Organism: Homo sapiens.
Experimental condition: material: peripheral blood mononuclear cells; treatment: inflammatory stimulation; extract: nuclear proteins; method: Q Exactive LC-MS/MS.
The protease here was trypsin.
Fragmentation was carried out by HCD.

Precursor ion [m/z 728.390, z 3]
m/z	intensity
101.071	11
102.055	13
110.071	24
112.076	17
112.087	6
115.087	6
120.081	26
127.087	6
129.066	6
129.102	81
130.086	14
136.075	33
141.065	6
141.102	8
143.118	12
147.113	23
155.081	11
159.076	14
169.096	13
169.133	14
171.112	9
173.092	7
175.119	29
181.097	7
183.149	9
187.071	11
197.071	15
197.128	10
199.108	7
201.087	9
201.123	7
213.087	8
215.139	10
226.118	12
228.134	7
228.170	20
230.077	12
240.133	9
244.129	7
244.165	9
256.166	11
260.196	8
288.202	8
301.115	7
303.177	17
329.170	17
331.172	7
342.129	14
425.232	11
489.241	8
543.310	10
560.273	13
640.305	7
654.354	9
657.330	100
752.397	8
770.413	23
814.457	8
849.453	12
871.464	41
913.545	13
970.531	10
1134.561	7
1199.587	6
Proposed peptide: DKLKSELVAN(deam)NVTLPAGEQR
Probability: 50%
Next best: DKLKSELVANN(deam)VTLPAGEQR (confidence 40%)
The fragments leave the site open.
Protein: Lamina-associated polypeptide 2, isoform alpha (TMPO, P42166)
Taxon: Homo sapiens
Ions assigned, assuming the first: 101.07 imm(Q), 102.06 imm(E), 112.09 imm(R-NH3), 175.12 y1+, 226.12 b2-H2O+, 244.13 b2+, 301.12 internal-AN(deam)N, 303.18 y2+, 329.17 y6++, 489.24 y4+, 560.27 y5+, 640.31 y6-NH3+, 657.33 y6+, 752.40 y7-H2O+, 770.41 y7+, 814.46 b7+, 871.46 y8+, 970.53 y9+, 1199.59 y11+